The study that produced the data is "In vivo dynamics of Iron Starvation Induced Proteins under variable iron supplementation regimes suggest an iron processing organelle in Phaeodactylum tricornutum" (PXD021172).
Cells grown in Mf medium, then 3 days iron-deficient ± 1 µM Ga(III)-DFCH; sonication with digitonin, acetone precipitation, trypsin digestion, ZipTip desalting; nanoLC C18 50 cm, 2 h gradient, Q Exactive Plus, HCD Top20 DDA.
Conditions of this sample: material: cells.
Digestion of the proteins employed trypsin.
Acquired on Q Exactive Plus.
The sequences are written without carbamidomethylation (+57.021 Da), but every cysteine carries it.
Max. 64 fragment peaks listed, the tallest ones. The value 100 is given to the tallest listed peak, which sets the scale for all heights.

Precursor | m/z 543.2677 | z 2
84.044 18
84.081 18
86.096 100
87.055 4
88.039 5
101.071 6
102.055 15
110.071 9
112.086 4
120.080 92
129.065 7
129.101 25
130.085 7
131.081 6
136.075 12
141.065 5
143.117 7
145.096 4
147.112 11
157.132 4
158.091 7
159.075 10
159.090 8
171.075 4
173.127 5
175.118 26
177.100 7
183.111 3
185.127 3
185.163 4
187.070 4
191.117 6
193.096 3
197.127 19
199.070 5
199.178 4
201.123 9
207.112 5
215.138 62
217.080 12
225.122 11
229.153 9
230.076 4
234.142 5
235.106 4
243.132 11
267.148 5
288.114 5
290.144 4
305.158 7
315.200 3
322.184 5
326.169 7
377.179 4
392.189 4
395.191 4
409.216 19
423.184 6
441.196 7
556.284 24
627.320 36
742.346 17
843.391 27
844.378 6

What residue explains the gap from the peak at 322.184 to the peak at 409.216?
The match is serine (S): gap 87.032, residue mass 87.032.

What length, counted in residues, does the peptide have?
Residues: 9.

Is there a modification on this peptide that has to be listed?
No, there is none to report.

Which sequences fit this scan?
ELTDAFSFR
Reliability: 99%

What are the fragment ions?
imm E-H2O	84.044
imm L/I	86.096
imm D	88.039
a1+	102.055
imm R-NH3	112.086
imm F	120.080
y1-NH3+	158.091
int. DA-CO	159.075
y1+	175.118
int. DA	187.070
int. TD-H2O	199.070
int. FS-CO	207.112
a2+	215.138
int. TD	217.080
b2-H2O+	225.122
int. FS	235.106
b2+	243.132
y2-NH3+	305.158
y2+	322.184
b3-H2O+	326.169
y3-NH3+	392.189
y3+	409.216
b4-H2O+	441.196
y4+	556.284
y5+	627.320
y6+	742.346
y7+	843.391

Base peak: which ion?
The signal at m/z 86.096 corresponds to imm L/I, namely the immonium ion of leucine or isoleucine.